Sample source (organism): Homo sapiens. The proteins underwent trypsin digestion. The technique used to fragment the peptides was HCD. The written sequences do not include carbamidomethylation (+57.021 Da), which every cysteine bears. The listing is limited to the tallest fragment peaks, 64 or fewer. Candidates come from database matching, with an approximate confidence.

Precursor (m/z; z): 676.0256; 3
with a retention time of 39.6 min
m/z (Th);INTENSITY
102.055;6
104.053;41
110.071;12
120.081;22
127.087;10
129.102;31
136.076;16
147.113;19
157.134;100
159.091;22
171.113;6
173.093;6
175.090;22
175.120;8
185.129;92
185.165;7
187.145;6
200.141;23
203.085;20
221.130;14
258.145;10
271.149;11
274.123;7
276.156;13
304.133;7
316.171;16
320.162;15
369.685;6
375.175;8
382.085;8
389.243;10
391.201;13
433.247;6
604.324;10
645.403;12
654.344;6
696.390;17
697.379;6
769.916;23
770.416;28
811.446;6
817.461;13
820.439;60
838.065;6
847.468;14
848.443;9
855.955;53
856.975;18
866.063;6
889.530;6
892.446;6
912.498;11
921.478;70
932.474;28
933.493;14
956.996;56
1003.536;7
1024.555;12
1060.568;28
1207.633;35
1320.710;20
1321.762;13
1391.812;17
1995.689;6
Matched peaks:
y1: 147.11
y2: 276.16
y3: 389.24
y5: 645.40
y8: 932.47
y9: 1060.57
y10: 1207.63
y10²⁺: 604.32
y11: 1320.71
y12²⁺: 696.39
y13²⁺: 769.92
y14²⁺: 820.44
y15²⁺: 855.96
y16²⁺: 921.48
y17²⁺: 957.00
b2: 185.13
b3: 316.17
y1-H2O: 129.10
y2-H2O: 258.15
y14-H2O²⁺: 811.45
a2: 157.13
internal-AT: 173.09
internal-AM-CO: 175.09
internal-AM: 203.09
internal-AMA: 274.12
internal-MAT: 304.13
internal-ATF: 320.16
internal-FKD: 391.20
internal-TFAL: 433.25
E immonium: 102.06
M immonium: 104.05
F immonium: 120.08
y13²⁺ isotope: 770.42
Suggested sequence: LAMATFALFKDGDQKLEK, probability 99%
Modifications: none | Chemical formula: C92H148N22O27S | Mass error: -2.7 ppm | Matched intensity: 73% | Cleavages seen: 14 of 17 | Source protein: Steroid 17-alpha-hydroxylase/17,20 lyase (CYP17A1, P05093) | Organism: Homo sapiens | Residues whose order the peaks leave open: D11-D13, Q14-K15